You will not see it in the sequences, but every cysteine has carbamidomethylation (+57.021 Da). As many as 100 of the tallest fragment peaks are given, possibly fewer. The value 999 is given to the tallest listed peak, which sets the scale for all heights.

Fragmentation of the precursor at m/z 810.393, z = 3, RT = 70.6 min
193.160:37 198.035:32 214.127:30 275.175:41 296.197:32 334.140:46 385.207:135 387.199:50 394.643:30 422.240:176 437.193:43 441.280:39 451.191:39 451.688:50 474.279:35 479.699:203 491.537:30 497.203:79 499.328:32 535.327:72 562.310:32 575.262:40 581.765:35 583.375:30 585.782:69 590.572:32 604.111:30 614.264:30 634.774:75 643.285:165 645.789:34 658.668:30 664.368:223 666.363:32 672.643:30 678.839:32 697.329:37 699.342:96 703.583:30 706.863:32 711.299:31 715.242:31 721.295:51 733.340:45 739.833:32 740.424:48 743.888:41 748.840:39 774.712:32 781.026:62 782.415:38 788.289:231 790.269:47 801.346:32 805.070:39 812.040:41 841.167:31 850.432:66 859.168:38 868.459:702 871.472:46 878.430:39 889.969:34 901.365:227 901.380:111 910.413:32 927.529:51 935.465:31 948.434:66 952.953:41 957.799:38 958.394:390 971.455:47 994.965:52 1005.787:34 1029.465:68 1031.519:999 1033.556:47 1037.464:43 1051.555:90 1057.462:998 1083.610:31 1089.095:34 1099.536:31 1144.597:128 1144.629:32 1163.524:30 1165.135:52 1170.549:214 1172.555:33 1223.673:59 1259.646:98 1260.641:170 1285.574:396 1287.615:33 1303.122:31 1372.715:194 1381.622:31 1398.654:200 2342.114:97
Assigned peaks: y2 (275.175), int GFE (334.140), int GVLD (385.207), b6^2 (394.643), y3 (422.240), b7^2 (451.191), b8^2 (479.699), int YGFE (497.203), y4 (535.327), b10^2 (585.782), b11-17^2 (634.774), b11^2 (643.285), y5 (664.368), b6 (788.289), y7-18 (850.432), y7 (868.459), b7 (901.365), b8 (958.394), a9 (1029.465), y8 (1031.519), b9 (1057.462), y9 (1144.597), b10 (1170.549), y10 (1259.646), b11 (1285.574), y11 (1372.715), b12-17 (1381.622), b12 (1398.654)
Sequence: DHEEYNIGVLDIYGFEIFQK (99%)
Modifications: none
Formula: C113H161N25O35
Explained intensity: 67%
Bonds covered: 12 of 19
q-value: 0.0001
Protein: Unconventional myosin-Ie (MYO1E, Q12965)
Position in protein: 378-397
Taxon: Homo sapiens
Observed mass: 2428.157 Da

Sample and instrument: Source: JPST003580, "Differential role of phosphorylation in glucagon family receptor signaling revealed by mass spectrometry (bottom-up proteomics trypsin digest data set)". Derived from Homo sapiens. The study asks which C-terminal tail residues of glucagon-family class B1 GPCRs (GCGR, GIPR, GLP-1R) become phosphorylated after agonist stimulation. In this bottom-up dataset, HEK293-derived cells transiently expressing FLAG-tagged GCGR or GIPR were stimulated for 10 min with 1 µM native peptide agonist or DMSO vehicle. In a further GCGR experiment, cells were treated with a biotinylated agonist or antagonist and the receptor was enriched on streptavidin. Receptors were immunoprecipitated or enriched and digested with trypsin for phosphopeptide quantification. Recorded for this sample: strain: FreeStyle 293-F; material: cells; treatment: vehicle (DMSO); time: 10 min. For digestion, trypsin was used.